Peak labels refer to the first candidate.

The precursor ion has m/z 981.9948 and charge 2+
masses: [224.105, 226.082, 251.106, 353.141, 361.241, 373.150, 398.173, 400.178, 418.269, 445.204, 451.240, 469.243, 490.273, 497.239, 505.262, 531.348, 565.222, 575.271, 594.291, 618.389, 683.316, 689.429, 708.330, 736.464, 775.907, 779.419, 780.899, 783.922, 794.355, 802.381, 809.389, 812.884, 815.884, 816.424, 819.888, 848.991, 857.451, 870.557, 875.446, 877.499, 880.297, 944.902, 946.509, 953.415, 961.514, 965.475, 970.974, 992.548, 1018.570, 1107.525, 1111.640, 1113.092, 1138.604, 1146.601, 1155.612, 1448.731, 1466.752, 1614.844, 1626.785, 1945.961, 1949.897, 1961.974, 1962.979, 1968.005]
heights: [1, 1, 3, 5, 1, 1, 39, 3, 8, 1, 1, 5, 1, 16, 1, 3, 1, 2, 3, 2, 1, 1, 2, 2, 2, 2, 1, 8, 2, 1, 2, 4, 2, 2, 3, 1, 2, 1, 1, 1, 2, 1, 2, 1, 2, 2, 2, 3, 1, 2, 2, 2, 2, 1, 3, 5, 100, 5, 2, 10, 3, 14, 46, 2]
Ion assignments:
361.241,y3+
418.269,y4+
531.348,y5+
618.389,y6+
689.429,y7+
877.499,y9+
1466.752,y14+
251.106,b2+
398.173,b3+
497.239,b4+
594.291,b5+
708.330,b6+
809.389,b7+
1448.731,y14-H2O+
469.243,a4+
1962.979,p+
Best match: SYFVPNTYNSTASIGLTK, 99%
Mods: none
Molecular formula: C89H135N21O29
Theoretical neutral mass: 1961.9735 Da
Precursor error: +0.8 ppm
Explained intensity: 66%
Bonds covered: 12 of 17
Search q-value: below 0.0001
Source protein: TonB-dependent transporter Oar-like beta-barrel domain-containing protein (Fjoh_3920, A5FCY5)
Location: 1011-1028
Observed mass: 1961.975 Da

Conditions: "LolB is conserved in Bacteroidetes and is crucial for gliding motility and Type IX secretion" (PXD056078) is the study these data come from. The sample was sourced from Flavobacterium johnsoniae. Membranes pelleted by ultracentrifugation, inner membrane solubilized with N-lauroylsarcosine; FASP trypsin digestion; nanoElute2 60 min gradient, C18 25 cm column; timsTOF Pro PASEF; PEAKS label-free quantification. The protease here was trypsin. Recorded on timsTOF Pro.